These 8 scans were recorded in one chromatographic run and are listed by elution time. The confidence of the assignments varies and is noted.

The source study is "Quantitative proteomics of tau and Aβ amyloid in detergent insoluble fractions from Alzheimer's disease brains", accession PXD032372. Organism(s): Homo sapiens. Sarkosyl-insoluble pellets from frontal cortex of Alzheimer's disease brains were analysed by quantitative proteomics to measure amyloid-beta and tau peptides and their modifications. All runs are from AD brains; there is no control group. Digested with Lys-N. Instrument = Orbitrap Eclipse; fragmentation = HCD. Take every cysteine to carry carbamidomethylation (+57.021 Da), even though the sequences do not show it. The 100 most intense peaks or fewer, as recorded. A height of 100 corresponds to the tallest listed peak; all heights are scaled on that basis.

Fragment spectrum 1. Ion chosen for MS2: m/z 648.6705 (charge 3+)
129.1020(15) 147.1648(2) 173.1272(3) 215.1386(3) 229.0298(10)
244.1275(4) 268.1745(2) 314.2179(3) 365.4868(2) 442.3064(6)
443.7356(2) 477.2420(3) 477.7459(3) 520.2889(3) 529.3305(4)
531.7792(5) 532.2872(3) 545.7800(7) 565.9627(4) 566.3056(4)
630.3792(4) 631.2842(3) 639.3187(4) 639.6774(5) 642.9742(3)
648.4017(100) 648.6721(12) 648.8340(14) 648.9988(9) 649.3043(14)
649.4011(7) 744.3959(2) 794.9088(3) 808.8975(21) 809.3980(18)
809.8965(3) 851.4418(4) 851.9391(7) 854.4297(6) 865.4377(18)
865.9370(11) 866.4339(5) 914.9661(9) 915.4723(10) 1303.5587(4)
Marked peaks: y2 215.14, b3 314.22, precursor^3+ 648.67, b15^2+ 808.90, b15^2+ 13C 809.40, b15^2+ 13C2 809.90, b16^2+ 865.44, b16^2+ 13C 865.94, b16^2+ 13C2 866.43, b17^2+ 914.97, b17^2+ 13C 915.47
ID: KGKPVDSQTSRSESEIVP, 60% or other, 40%

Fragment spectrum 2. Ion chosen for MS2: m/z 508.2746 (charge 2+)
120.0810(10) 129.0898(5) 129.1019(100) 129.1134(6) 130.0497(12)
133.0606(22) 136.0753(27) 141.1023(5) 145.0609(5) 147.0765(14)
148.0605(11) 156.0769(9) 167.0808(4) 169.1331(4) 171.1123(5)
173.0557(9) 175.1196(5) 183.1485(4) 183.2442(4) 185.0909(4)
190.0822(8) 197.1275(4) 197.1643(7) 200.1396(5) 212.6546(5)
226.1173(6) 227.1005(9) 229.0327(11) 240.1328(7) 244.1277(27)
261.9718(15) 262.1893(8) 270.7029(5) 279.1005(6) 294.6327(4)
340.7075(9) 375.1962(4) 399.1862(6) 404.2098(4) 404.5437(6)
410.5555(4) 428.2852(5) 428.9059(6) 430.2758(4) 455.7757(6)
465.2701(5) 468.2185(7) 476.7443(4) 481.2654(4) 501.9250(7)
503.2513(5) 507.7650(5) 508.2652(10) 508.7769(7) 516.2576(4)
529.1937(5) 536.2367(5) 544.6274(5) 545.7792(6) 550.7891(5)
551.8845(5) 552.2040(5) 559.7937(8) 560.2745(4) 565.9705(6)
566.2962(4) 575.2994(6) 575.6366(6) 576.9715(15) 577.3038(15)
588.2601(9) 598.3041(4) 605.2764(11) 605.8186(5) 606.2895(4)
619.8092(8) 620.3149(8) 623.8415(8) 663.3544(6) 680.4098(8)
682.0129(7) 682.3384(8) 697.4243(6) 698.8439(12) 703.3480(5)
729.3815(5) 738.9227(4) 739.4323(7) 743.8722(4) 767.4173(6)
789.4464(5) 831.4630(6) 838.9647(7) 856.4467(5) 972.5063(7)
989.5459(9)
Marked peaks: y1 133.06, y2-NH3 173.06, y2 190.08, b4 428.29, y6 588.26, b7 739.43
ID: KVLSPVDSGN, 75% or other, 25%

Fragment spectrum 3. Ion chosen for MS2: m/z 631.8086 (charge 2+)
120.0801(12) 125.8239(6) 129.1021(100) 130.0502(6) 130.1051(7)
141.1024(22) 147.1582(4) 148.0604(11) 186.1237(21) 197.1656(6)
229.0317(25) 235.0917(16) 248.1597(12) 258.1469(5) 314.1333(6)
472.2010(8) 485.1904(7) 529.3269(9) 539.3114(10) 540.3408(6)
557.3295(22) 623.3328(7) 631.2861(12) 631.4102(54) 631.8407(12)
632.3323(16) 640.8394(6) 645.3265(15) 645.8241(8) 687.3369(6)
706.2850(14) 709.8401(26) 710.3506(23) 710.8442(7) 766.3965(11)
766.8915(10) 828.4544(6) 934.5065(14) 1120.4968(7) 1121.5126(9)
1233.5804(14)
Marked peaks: y1-H2O 130.05, y1 148.06, y2 235.09, b5-H2O 539.31, b5 557.33, y7 706.29
ID: KDLSIPTDASSE, 90%

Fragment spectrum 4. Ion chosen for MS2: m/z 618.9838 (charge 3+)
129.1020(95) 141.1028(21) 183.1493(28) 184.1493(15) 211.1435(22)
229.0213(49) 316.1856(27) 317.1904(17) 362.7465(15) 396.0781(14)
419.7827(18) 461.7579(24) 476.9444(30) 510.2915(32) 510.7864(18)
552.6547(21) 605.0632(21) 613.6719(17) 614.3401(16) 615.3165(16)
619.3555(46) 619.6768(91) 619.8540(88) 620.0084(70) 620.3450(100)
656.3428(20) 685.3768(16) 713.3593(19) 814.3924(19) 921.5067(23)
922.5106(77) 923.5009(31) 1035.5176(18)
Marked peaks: nothing assigned
ID: none found

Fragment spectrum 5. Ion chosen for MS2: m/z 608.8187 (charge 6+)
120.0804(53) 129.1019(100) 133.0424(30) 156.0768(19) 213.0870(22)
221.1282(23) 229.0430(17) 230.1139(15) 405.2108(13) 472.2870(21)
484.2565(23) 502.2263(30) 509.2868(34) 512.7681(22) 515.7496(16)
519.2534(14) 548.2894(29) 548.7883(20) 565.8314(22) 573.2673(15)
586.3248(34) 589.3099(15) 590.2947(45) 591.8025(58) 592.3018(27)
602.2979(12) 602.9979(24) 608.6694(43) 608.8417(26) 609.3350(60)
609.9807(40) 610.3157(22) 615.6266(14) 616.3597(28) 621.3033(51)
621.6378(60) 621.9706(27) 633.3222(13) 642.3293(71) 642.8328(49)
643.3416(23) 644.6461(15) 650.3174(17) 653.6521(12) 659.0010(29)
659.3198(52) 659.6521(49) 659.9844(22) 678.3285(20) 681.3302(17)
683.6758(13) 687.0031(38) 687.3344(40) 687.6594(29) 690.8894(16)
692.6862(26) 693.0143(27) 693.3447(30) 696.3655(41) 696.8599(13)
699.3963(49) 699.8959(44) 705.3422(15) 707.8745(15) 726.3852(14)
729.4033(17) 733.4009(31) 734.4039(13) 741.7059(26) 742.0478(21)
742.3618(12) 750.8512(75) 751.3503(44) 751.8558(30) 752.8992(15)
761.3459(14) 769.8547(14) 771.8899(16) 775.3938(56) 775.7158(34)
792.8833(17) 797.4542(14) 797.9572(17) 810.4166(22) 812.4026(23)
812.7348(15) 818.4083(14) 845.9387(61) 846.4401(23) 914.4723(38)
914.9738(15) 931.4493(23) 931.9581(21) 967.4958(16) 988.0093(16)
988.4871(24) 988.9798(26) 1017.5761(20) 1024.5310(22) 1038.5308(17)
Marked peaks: nothing assigned
ID: none found

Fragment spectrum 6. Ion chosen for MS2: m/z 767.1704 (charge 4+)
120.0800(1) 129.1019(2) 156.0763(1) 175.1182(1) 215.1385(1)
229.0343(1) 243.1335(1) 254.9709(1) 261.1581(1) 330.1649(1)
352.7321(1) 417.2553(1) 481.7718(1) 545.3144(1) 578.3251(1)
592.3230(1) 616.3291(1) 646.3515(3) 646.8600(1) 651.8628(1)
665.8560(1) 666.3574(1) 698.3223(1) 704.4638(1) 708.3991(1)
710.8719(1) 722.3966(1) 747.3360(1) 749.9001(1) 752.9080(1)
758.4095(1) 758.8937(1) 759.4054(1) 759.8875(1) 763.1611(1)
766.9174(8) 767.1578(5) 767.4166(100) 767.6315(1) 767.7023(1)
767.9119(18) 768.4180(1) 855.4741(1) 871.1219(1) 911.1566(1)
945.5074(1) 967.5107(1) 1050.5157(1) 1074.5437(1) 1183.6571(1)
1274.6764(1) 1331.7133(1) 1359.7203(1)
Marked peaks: nothing assigned
ID: no confident match

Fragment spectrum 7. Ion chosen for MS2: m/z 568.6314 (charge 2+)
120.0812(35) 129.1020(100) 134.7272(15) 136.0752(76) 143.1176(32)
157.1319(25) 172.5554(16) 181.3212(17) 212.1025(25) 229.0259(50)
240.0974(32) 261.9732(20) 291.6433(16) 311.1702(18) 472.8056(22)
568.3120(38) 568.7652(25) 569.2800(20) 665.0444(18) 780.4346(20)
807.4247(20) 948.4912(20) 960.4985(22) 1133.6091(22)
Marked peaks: nothing assigned
ID: no confident match

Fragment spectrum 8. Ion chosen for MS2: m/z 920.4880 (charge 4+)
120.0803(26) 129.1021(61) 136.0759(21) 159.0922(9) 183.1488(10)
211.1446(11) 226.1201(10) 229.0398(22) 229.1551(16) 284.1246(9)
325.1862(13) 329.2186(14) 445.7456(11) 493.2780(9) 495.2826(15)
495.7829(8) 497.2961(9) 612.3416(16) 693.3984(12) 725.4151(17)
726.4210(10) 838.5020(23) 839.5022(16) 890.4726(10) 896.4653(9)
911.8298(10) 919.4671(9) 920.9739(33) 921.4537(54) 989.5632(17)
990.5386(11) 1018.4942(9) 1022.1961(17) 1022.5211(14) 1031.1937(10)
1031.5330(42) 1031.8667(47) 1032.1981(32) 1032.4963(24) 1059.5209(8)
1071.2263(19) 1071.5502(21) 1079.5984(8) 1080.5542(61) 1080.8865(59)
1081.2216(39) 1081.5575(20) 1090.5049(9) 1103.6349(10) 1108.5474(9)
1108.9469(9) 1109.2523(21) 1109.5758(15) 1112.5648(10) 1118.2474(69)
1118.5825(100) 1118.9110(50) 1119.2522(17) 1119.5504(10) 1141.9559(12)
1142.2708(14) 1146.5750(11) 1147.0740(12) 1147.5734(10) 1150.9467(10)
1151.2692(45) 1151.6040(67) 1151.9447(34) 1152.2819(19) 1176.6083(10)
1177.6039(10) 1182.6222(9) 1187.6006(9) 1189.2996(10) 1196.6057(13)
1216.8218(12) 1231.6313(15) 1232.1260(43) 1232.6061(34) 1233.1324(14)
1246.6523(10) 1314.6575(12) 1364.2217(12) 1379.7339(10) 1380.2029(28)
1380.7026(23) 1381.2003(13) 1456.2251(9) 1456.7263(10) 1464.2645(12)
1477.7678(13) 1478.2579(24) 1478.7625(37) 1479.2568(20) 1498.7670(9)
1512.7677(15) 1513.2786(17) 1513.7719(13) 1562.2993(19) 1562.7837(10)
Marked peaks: Imm-F 120.08, Imm-Y 136.08, y2-H2O 211.14, y2 229.16, internal PAD 284.12, b3 329.22, internal PQAPV 493.28, b6 612.34, b7 725.42, b7 13C 726.42, b8 838.50, b8 13C 839.50, b23^3+ 896.47, b27^3+ 1031.19, b18-NH3^2+ 1080.55, y10-NH3 1103.63, b19^2+ 1146.58, b19^2+ 13C 1147.07, b19^2+ 13C2 1147.57, b30^3+ 1150.95, b20-NH3^2+ 1187.60, b21^2+ 1231.63, b21^2+ 13C 1232.13, b26^2+ 1477.77, b26^2+ 13C 1478.26, b26^2+ 13C2 1478.76, b26^2+ 13C3 1479.26
ID: KSLPADILYEDQQCLVFRDVAPQAPVHFLVIP, 90%